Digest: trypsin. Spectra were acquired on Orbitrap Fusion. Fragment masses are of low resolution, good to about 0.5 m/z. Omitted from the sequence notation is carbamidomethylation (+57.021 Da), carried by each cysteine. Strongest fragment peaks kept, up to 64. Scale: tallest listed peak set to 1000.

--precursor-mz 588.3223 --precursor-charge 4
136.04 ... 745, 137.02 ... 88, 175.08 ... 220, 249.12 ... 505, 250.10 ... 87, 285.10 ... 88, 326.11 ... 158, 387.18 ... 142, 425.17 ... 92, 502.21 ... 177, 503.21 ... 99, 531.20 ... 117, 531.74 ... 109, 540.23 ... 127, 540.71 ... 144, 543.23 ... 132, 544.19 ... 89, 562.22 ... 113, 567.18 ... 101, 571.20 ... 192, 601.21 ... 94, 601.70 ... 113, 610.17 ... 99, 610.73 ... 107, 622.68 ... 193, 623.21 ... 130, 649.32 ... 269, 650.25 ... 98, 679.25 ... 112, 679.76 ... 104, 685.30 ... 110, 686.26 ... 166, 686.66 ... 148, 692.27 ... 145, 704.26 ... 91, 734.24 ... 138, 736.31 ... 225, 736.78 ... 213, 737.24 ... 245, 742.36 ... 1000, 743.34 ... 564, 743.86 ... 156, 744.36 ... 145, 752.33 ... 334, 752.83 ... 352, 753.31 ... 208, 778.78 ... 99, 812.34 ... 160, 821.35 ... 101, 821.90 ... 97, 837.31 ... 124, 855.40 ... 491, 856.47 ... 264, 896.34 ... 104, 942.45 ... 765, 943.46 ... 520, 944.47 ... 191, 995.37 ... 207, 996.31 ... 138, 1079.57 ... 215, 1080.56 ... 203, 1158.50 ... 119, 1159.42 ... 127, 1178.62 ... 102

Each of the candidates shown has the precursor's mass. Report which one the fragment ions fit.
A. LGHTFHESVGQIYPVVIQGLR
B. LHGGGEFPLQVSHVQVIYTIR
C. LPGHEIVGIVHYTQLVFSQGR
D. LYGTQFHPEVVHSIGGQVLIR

D.

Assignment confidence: 99%
Peak labels:
| m/z | ion |
|---|---|
| 742.36 | y7 |
| 942.45 | y9 |
| 136.04 | Y immonium |
| 743.34 | y7 isotope |
| 943.46 | y9 isotope |
| 249.12 | a2 |
| 855.40 | y8 |
| 752.83 | y14++ |
| 856.47 | y8 isotope |
| 175.08 | y1 |
| 1079.57 | y10 |
| 502.21 | y14+++ |
| 692.27 | b6-H2O or y19+++ |
| 540.71 | y10++ |
| 685.30 | y6 |
| 1178.62 | y11 |
| 821.35 | y15++ |